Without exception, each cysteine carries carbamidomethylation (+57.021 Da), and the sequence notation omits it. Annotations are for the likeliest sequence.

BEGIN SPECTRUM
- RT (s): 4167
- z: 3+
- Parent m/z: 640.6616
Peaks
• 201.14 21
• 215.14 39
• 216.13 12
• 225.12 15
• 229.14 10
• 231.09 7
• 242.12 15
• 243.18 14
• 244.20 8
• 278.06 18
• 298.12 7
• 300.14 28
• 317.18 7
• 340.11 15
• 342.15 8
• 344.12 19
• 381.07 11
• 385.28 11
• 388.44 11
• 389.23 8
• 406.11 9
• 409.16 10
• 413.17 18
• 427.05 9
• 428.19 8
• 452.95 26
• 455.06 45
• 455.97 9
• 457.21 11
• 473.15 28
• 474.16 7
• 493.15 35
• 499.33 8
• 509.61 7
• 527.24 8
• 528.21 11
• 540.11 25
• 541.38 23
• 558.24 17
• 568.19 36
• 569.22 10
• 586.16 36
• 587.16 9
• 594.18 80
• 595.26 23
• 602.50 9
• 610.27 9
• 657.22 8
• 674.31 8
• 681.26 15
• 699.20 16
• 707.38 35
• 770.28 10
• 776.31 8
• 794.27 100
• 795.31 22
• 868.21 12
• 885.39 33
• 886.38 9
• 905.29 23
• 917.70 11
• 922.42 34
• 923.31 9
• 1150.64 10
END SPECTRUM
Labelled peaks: 278.06 y2; 406.11 y3; 493.15 y4; 594.18 y5; 298.12 y5^2; 707.38 y6; 794.27 y7; 922.42 y8; 1150.64 y10; 473.15 b4; 586.16 b5; 699.20 b6; 770.28 b7; 885.39 b8; 776.31 y7-18; 225.12 b2-18; 340.11 b3-18; 455.06 b4-18; 568.19 b5-18; 681.26 b6-18; 215.14 a2; 558.24 a5; 455.97 b4-18 13C; 474.16 b4 13C; 569.22 b5-18 13C; 587.16 b5 13C; 595.26 y5 13C; 795.31 y7 13C; 886.38 b8 13C; 923.31 y8 13C
Rank 1: EIDDILADLQSLTSQMK
P(correct): 99%
Other contenders: none
Modified residues: none; Chemical formula: C81H138N20O31S; From protein: Chromosome-anchoring protein RacA (racA, P45870); Protein's organism: Bacillus subtilis

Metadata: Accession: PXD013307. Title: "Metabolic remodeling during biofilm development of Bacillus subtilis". Organism of origin: Bacillus subtilis subsp. subtilis NCIB 3610 = ATCC 6051 = DSM 10. The sample: strain: NCIB 3610; material: pellicle biofilm cells; time: 28 h. The proteins had been digested by trypsin. The data were collected using HCD fragmentation. The fragment scans are low resolution (about ±0.5 m/z).